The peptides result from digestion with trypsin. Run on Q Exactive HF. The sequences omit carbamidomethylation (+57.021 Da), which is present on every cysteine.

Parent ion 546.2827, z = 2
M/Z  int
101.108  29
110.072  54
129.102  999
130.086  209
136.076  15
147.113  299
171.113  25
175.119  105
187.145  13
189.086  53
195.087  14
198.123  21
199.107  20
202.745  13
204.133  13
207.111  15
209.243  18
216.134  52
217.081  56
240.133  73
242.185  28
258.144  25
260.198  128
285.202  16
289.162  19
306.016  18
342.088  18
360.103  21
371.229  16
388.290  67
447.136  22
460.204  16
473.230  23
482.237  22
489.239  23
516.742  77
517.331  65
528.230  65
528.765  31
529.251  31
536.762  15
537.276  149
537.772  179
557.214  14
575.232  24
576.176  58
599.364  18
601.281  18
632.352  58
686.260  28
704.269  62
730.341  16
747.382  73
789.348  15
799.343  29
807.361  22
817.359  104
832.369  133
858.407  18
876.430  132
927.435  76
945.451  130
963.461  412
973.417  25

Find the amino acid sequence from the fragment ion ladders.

The precursor at m/z 546.2827 with charge 2+ has a neutral mass of 1090.551 Da.

y ions read from the C-terminal end; the starting point is water plus a proton (19.018):
y1 147.113: +128.095 = K
y2 260.198: +113.085 = L/I
y3 388.290: +128.092 = K
y4 517.331: +129.041 = E
y5 632.352: +115.021 = D
y6 747.382: +115.030 = D
y7 876.430: +129.048 = E
y8 963.461: +87.031 = S
Remaining mass between the last y ion and MH+: 128.10 = K

b series (read from the N-terminus; start 1.007, a proton):
b2 216.134: +215.127 = possibly K + S (order not shown)
b4 460.204: +244.070 = possibly D + E, or M(+15.99) + P (order not shown)
b5 575.232: +115.028 = D
b6 704.269: +129.037 = E
b7 832.369: +128.100 = K
b8 945.451: +113.082 = L/I
Difference between MH+ less water and the last b ion: 128.10 = K

Record: peptide KSEDDEKLK, matched; mass 1090.551 Da, calculated. The mass differences alone cannot distinguish L from I.

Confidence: confident, 99%
Explained peaks: y1 (147.113); y2 (260.198); y3 (388.290); y4 (517.331); y5 (632.352); y6 (747.382); y7 (876.430); y8 (963.461); y8^2+ (482.237); b2 (216.134); b4 (460.204); b5 (575.232); b6 (704.269); b7 (832.369); b8 (945.451); b8^2+ (473.230); y1-H2O (129.102); y1-NH3 (130.086); y2-H2O (242.185); b2-H2O (198.123); b2-NH3 (199.107); b5-H2O (557.214); b6-H2O (686.260); b8-H2O (927.435); a1 (101.108); precursor-H2O^2+ (537.276); precursor-NH3^2+ (537.772); internal SE-CO (189.086); internal SE (217.081); internal EK-H2O (240.133); internal EK (258.144); internal EDD (360.103); internal EKL (371.229); internal SEDD (447.136)